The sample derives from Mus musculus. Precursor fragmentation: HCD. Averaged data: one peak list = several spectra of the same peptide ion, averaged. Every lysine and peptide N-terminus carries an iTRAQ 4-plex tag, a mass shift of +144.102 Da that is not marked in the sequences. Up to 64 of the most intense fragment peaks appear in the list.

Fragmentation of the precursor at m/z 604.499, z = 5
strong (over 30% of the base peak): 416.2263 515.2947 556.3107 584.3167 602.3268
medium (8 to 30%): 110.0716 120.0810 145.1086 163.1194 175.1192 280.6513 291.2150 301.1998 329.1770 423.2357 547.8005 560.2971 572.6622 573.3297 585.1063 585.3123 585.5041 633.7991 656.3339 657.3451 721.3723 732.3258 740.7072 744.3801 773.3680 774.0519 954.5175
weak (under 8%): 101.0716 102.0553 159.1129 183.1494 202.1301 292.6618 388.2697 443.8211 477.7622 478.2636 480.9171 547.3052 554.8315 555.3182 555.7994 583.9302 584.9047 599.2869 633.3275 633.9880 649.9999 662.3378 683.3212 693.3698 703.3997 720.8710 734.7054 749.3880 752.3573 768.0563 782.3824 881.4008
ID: GVDVSVGSQHEDRKDS[Phospho]PISPHFTR (75%); or GVDVSVGS[Phospho]QHEDRKDSPISPHFTR (20%)
Source protein: Lipopolysaccharide-responsive and beige-like anchor protein (Lrba, Q9ESE1); Organism: Mus musculus
Fragment annotation for the first candidate: [(175.12, "y1"), (423.24, "y3"), (560.30, "y4"), (280.65, "y4²⁺"), (657.35, "y5"), (329.18, "y5²⁺"), (744.38, "y6"), (954.52, "y8"), (477.76, "y8²⁺"), (773.37, "y18³⁺"), (202.13, "b1"), (301.20, "b2"), (416.23, "b3"), (515.29, "b4"), (602.33, "b5"), (633.33, "b15³⁺"), (584.32, "b5-H2O"), (584.90, "prec-H3PO4⁵⁺"), (101.07, "immonium Q"), (102.06, "immonium E"), (110.07, "immonium H"), (120.08, "immonium F"), (145.11, "intact tag"), (585.11, "prec-H3PO4⁵⁺ iso1"), (585.31, "prec-H3PO4⁵⁺ iso2"), (585.50, "prec-H3PO4⁵⁺ iso3")]